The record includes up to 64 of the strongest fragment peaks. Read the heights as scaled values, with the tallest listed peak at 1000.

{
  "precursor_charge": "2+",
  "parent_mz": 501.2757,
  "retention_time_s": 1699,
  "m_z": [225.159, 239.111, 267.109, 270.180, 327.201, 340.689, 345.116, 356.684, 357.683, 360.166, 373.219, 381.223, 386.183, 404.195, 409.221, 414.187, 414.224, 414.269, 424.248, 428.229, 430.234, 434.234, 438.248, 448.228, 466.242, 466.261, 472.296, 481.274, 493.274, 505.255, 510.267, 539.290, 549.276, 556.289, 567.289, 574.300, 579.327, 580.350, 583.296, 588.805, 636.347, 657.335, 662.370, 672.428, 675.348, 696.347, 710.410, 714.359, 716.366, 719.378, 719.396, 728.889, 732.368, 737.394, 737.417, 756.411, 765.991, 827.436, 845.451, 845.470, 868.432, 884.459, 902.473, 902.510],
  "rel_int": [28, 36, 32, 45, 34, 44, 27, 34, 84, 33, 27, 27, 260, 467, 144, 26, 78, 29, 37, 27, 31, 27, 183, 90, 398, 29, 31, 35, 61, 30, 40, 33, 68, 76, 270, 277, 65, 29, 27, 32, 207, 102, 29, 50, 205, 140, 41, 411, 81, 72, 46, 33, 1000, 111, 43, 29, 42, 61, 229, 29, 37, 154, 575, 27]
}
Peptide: VGLGTGLHTF
Probability correct: 0.99
Other candidates: none
Modified residues: none; Precursor mass error: +2.7 ppm; Share of listed intensity explained: 60%; From protein: Vacuole membrane protein 1 (Vmp1, Q99KU0); Observed mass: 1000.537 Da; Stretches of unproven order: G6-L7, H8-F10
Fragment ions:
270.18,b3
327.20,b4
357.68,y7-H2O++
386.18,y3-H2O
404.20,y3
409.22,internal TGLH
414.22,y8-H2O++
556.29,y5-H2O
574.30,y5
580.35,b7-H2O
657.34,y6-H2O
675.35,y6
714.36,y7-H2O
732.37,y7
827.44,y8-H2O
845.45,y8
884.46,y9-H2O
902.47,y9

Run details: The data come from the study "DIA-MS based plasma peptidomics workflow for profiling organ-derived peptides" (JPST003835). The sample material stems from Mus musculus. Conditions of this sample: material: plasma; extract: endogenous peptide extract. The spectra come from peptides that were not subjected to protease digestion. Which instrument? timsTOF HT.